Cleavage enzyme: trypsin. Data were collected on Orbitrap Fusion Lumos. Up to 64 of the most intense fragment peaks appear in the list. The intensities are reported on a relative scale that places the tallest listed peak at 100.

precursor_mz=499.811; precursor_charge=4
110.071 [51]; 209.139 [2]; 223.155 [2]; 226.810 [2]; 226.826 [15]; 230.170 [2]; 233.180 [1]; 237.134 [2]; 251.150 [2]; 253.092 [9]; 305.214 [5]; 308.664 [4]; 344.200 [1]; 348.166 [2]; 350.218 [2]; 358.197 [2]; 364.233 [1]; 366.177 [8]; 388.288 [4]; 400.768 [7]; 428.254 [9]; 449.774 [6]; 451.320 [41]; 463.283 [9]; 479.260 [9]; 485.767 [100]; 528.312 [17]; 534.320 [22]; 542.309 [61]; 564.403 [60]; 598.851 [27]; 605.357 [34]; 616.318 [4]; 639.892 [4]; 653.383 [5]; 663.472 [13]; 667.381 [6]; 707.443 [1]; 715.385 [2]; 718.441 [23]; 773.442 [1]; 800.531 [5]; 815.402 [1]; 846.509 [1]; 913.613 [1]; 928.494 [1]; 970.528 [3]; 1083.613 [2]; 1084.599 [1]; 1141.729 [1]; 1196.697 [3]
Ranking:
* [+304.2071]-TGAALHDILHVLK[+304.2071] | very high
Modifications: a TMTpro tag on the N-terminus and a TMTpro tag on K13; Molecular formula: C79[13C]14H156N20[15N]4O23; Calculated monoisotopic mass: 1995.2126 Da; Bonds covered: 11 of 12; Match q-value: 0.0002; Observed mass: 1995.215 Da; Residues whose order the peaks leave open: T1-G2
Ions assigned: 110.071 Imm-H, 209.139 internal-HV-CO, 223.155 internal-LH-CO, 237.134 internal-HV, 251.150 internal-LH, 253.092 internal-HD, 305.214 whole tag, 350.218 internal-LHV, 364.233 internal-ILH, 366.177 internal-LHD, 400.768 y_4++, 428.254 b_6++, 451.320 y_1, 463.283 b_2, 479.260 internal-LHDI, 485.767 b_7++, 534.320 b_3, 542.309 b_8++, 564.403 y_2, 598.851 b_9++, 605.357 b_4, 639.892 y_8++, 663.472 y_3, 667.381 b_10++, 718.441 b_5, 800.531 y_4, 913.613 y_5, 970.528 b_7, 1083.613 b_8, 1141.729 y_7, 1196.697 b_9